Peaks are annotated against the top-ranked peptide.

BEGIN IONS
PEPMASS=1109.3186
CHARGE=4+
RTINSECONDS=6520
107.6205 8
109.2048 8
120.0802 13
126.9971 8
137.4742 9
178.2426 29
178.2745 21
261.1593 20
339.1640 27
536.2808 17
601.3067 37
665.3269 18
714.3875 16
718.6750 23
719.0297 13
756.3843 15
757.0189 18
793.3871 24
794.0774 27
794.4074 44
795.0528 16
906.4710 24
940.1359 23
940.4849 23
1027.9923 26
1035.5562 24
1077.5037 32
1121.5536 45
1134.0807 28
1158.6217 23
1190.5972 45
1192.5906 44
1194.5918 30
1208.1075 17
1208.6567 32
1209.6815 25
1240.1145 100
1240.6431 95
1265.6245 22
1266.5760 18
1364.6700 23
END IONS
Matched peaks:
y2 +NK: 261.1593
y4 +QF: 536.2808
y5 +E: 665.3269
y6 +Q: 793.3871
y7 +L: 906.4710
y9 +SQ: 1121.5536
y10 +A: 1192.5906
b18^2: 1027.9923
b19^2 +V: 1077.5037
b19^3: 718.6750
b20^2 +L: 1134.0807
b20^3: 756.3843
b21^2 +L: 1190.5972
b21^3: 794.0774
b22^2 +V: 1240.1145
imm F: 120.0802
b21^3 M+1: 794.4074
Proposed sequence: [Acetyl]-M[Oxidation]DAYSTRPLTLSHGSLEHVLLVPTASFFIASQLQEQFNK 90%
Modifications: acetylation on the N-terminus and oxidation on M1 | Formula: C200H309N51O61S | Calculated monoisotopic mass: 4433.2366 Da | Precursor error: +2.0 ppm | Explained intensity: 49% | Residues the ladder does not order: M1-H18, P23-I29, S31-Q32, Q36-F37, N38-K39

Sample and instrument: The proteins underwent trypsin digestion. Fragmentation method: HCD.